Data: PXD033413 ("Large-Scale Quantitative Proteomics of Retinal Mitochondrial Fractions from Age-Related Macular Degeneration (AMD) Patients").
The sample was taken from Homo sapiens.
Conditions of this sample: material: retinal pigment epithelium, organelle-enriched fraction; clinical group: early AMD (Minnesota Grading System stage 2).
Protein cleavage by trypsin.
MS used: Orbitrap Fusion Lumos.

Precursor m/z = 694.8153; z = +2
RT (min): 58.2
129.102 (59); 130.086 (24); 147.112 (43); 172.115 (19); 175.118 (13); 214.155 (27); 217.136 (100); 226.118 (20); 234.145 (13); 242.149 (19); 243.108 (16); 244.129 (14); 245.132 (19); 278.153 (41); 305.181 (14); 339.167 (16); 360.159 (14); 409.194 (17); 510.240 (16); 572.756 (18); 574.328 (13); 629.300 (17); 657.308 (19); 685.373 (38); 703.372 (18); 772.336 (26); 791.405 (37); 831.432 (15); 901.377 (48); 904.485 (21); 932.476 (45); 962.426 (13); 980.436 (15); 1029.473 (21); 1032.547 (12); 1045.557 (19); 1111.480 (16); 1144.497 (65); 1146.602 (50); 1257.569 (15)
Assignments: y1 147.112, y2 278.153, y3 409.194, y4 510.240, y5 657.308, y6 772.336, y7 901.377, y8 1029.473, y9 1144.497, y9^2 572.756, y10 1257.569, y10^2 629.300, b2 245.132, b3 360.159, b8 980.436, b9 1111.480, y1-H2O 129.102, y1-NH3 130.086, b8-H2O 962.426, a2 217.136, int DK 244.129
Interpretation: MLDKEDFTMMK, probability 99%
Precursor error: -1.8 ppm
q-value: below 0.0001
Source protein: Glycogen [starch] synthase, muscle (GYS1, P13807)
Measured neutral mass: 1387.616 Da
Apparently also in the isolation window: QNLQLC[+57.0215]VQVASK (2+, m/z 694.37): y2 234.145, b2 243.108, y3 305.181, y7 791.405, y8 904.485, y9 1032.547